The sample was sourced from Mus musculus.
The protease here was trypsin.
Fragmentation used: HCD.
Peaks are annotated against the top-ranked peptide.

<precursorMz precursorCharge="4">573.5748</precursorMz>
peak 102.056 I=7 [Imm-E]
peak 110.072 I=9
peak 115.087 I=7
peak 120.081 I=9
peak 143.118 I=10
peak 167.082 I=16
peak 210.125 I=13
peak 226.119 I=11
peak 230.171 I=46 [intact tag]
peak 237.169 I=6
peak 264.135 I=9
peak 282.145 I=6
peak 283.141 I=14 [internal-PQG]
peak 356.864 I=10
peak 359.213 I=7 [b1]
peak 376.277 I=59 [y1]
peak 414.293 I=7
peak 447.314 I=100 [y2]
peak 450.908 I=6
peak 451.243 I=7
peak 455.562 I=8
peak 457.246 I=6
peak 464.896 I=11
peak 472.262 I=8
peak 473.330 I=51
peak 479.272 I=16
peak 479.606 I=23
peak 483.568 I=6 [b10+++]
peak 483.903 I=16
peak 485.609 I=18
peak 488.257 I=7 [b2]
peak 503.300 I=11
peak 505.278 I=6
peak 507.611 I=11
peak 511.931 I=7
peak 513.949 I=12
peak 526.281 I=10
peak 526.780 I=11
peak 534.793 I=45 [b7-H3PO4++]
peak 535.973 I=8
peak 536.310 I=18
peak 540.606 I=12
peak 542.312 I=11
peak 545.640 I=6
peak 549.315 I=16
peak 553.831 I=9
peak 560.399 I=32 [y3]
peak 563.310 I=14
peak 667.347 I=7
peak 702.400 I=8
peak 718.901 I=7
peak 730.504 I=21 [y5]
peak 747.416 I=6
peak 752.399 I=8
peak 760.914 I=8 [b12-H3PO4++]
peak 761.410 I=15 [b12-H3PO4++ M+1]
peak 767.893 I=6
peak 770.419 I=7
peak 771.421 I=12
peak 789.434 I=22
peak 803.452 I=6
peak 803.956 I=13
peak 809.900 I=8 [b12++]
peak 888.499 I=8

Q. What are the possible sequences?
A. (+229.16)-EEGQRRT(+79.97)PQGIGLLAK(+229.16) - firm

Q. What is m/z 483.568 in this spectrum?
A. m/z 483.568 represents b10+++, namely the first 10 residues (EEGQRRTPQG), charge 3+.

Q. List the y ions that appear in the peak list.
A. y1, y2, y3 and y5.